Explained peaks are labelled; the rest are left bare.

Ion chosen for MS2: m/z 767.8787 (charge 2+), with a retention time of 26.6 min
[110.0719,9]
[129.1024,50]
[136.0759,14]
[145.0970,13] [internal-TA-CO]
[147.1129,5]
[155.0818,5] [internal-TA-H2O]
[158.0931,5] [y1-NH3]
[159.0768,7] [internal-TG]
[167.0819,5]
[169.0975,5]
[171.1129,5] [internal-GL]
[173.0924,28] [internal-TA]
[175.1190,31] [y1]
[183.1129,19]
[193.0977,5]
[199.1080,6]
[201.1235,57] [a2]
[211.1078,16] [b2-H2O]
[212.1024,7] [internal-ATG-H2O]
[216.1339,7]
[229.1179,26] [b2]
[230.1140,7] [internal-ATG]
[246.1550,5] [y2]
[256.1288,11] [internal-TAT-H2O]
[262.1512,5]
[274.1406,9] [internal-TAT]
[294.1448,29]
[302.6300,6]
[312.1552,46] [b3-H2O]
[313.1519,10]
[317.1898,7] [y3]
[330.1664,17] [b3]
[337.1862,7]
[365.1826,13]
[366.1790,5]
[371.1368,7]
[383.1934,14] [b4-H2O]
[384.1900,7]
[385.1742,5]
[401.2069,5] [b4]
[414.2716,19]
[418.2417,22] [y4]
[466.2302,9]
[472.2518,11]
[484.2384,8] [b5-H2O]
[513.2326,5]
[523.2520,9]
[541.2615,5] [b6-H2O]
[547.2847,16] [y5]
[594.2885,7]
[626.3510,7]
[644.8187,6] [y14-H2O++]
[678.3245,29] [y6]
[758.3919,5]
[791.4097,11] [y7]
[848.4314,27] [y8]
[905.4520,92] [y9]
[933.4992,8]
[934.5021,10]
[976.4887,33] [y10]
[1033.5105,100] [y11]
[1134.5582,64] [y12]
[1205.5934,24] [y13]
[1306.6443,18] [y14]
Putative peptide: EVTATGAGGLMETAAR
Assignment confidence: firm
Calculated monoisotopic mass: 1533.7457 Da; Mass error: -1.9 ppm; Intensity explained: 72%; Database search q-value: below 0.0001; Organism: Echinococcus multilocularis; Measured neutral mass: 1533.743 Da; Residues whose order the peaks leave open: E1-V2

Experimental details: Taxonomy: Echinococcus multilocularis. Experimental condition: material: metacestode vesicle tissue; method: nanoLC C18, Q Exactive, data-dependent label-free. The protease used was trypsin. Note that fragmentation was by HCD.